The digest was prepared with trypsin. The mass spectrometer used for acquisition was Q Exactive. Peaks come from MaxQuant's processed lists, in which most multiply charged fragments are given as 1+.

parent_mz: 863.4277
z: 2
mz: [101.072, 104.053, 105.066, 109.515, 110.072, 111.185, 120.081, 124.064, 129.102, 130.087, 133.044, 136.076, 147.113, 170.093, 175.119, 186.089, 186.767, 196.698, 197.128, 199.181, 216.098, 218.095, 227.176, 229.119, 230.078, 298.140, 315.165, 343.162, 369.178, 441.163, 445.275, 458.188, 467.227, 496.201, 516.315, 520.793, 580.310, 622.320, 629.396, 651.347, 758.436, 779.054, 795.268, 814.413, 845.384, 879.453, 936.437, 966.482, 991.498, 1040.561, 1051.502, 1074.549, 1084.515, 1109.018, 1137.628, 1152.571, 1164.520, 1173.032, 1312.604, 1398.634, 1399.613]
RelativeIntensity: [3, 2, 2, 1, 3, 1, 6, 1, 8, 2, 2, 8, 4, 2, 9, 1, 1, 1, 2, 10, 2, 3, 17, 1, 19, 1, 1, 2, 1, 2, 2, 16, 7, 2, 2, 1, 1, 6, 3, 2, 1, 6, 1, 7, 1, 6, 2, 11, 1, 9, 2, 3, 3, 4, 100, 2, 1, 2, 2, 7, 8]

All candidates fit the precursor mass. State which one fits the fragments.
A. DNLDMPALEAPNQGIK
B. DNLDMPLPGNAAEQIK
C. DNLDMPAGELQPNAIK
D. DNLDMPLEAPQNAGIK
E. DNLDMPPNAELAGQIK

DNLDMPPNAELAGQIK, listed as E. Number of matched b and y ions: 8 for A, 7 for B, 8 for C, 7 for D and 11 for E.

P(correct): 0.99
Peak assignments: y1+ at 147.113, y4+ at 445.275, y5+ at 516.315, y6+ at 629.396, y7+ at 758.436, y10+ at 1040.561, y10++ at 520.793, y11+ at 1137.628, b2+ at 230.078, b3+ at 343.162, b4+ at 458.188, y1-H2O+ at 129.102, y1-NH3+ at 130.087, b4-NH3+ at 441.163, a3+ at 315.165, NA internal at 186.089, LD internal at 229.119, PPNAEL internal at 622.320, immonium Q at 101.072, immonium M at 104.053